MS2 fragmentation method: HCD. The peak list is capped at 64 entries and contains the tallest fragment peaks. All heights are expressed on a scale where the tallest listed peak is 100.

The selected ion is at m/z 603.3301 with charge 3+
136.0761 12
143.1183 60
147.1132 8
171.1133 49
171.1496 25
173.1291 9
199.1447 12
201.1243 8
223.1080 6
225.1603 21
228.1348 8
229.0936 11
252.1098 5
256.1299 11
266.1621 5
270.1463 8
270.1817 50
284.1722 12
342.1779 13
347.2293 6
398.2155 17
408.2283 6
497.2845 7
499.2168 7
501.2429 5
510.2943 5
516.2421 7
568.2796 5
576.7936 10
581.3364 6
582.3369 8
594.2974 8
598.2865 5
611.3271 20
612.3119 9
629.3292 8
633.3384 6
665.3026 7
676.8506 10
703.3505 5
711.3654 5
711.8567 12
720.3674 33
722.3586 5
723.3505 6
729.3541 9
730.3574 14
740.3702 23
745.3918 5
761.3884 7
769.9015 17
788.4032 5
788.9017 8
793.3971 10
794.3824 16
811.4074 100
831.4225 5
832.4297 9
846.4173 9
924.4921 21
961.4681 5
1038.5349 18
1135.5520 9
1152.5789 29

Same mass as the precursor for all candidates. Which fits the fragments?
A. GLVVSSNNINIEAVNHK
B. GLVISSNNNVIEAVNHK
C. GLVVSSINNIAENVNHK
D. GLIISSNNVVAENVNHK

Pick C, GLVVSSINNIAENVNHK. Looking at matched b and y ions, we get 12 for A, 8 for B, 17 for C and 9 for D.

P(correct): 99%
What each peak is: y1 147.1132, y2 284.1722, y3 398.2155, y4 497.2845, y5 611.3271, y6 740.3702, y7 811.4074, y8 924.4921, y9 1038.5349, y10 1152.5789, y10^2 576.7936, y11^2 633.3384, y12^2 676.8506, y13^2 720.3674, y14^2 769.9015, b2 171.1133, b3 270.1817, y2-H2O 266.1621, y5-NH3 594.2974, y6-H2O 722.3586, y6-NH3 723.3505, y7-H2O 793.3971, y7-NH3 794.3824, y10-NH3 1135.5520, y10-NH3^2 568.2796, y13-H2O^2 711.3654, y13-NH3^2 711.8567, y14-NH3^2 761.3884, a2 143.1183, VV-CO internal 171.1496, SI-CO internal 173.1291, VV internal 199.1447, SI internal 201.1243, IN internal 228.1348, NN internal 229.0936, NH internal 252.1098, INN internal 342.1779